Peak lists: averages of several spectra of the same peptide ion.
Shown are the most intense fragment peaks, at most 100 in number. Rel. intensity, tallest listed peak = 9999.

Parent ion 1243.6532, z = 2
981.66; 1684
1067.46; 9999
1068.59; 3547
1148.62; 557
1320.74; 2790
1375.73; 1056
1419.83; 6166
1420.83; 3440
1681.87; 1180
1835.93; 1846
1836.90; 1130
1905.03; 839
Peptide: (+304.21)-ENGSLFDVAHMC(+57.02)GLSLK(+304.21)
Reliability: good, 90%
Modified residues: an iTRAQ 8-plex tag on the N-terminus, carbamidomethylation on C12 and an iTRAQ 8-plex tag on K17
Chemical formula: C94[13C]14H176N28[15N]2O32S2
Calculated monoisotopic mass: 2485.2919 Da
Cleavages seen: 5 of 16
Taxon: Arabidopsis thaliana
Residues whose order the peaks leave open: E1-L5, F6-D7, A9-M11, C12-L14, S15-K17
Labelled peaks: 981.66 (y(6)) | 1067.46 (b(7)) | 1068.59 (b(7) iso1) | 1148.62 (b(8)-18) | 1320.74 (y(9)) | 1419.83 (y(10)) | 1420.83 (y(10) iso1) | 1681.87 (y(12)) | 1835.93 (b(14)) | 1836.90 (b(14) iso1) | 1905.03 (b(15)-18)

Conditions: Species: Arabidopsis thaliana. Fragmentation technique: CID. Expect fragment mass errors of up to 0.5 m/z.